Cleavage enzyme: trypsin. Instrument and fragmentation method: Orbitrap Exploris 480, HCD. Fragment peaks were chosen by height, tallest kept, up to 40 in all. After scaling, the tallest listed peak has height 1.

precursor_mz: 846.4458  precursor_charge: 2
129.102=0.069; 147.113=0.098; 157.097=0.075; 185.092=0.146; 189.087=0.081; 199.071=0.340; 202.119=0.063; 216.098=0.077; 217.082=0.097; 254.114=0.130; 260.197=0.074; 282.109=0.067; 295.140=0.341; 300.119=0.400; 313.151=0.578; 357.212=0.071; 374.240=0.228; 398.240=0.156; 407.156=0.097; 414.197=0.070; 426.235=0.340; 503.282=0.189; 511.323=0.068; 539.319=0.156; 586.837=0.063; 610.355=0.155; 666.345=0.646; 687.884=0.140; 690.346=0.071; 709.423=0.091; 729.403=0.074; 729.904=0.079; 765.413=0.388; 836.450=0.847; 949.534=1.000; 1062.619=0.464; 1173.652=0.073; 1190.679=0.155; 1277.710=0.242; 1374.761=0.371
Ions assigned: 147.11 = y1 +K; 260.20 = y2 +L; 374.24 = y3 +N; 503.28 = y4 +E; 666.35 = y5 +Y; 765.41 = y6 +V; 836.45 = y7 +A; 949.53 = y8 +L; 1062.62 = y9 +I; 1190.68 = y10 +Q; 1277.71 = y11 +S; 1374.76 = y12 +P; 687.88 = y12++; 217.08 = b2 +DT; 129.10 = y1-H2O; 357.21 = y3-NH3; 1173.65 = y10-NH3; 586.84 = y10-H2O++; 729.40 = y13-H2O++; 199.07 = b2-H2O; 300.12 = b3-H2O; 189.09 = a2; 157.10 = internal-PS-CO; 185.09 = internal-PS; 216.10 = internal-SQ; 295.14 = internal-PSQ-H2O; 313.15 = internal-PSQ; 407.16 = internal-YEN; 414.20 = internal-TPSQ; 426.24 = internal-PSQI; 539.32 = internal-PSQIL; 610.36 = internal-PSQILA; 729.90 = y13-H2O++ M+1
Best hit: DTTPSQILAVYENLK
ID confidence: 99%
Formula: C75H122N18O26; Mass error: -0.4 ppm; Intensity explained: 93%; Order not shown by the fragments: D1-T2